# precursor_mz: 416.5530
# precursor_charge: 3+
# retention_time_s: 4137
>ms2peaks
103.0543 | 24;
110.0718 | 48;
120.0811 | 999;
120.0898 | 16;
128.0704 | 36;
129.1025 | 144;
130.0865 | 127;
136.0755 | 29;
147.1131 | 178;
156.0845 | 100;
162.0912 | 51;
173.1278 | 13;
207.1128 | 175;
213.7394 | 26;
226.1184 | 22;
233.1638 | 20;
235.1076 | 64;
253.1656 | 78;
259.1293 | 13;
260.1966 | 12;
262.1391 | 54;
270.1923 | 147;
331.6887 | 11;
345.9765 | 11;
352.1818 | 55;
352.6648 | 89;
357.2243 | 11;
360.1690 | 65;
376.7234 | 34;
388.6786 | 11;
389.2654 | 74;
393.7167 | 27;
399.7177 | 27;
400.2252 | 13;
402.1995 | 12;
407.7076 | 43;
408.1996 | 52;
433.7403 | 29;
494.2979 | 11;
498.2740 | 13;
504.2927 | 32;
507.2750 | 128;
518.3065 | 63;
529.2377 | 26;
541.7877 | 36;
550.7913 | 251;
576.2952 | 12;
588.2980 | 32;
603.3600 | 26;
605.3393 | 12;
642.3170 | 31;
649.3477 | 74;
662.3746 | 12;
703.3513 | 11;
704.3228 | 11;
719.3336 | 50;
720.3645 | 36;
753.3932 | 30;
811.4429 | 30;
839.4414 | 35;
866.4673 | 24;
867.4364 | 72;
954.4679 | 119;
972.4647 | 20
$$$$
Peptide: FSFIRTSFDK - secure, 99%
Modifications: none
Elemental formula: C59H86N14O16
Precursor error: +2.0 ppm
Share of listed intensity explained: 62%
Protein's organism: Mus musculus
Order taken from the database: R5-S7
Marked peaks:
120.0811 → immonium F
129.1025 → y1-H2O
130.0865 → y1-NH3
147.1131 → y1
207.1128 → a2
235.1076 → b2
262.1391 → y2
270.1923 → int(IR)
433.7403 → y7++
498.2740 → y8-H2O++
504.2927 → int(SFIR)
507.2750 → y8++
518.3065 → int(FIRT)
541.7877 → y9-H2O++
550.7913 → y9++
753.3932 → y6
811.4429 → a7
839.4414 → b7
866.4673 → y7

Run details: Sample from Mus musculus. Recorded for this sample: strain: C57BL/10J; extract: SDS lysate, MED FASP LysC and trypsin digest. The enzyme used for digestion was trypsin. Mass spectrometer Q Exactive HF, fragmentation HCD.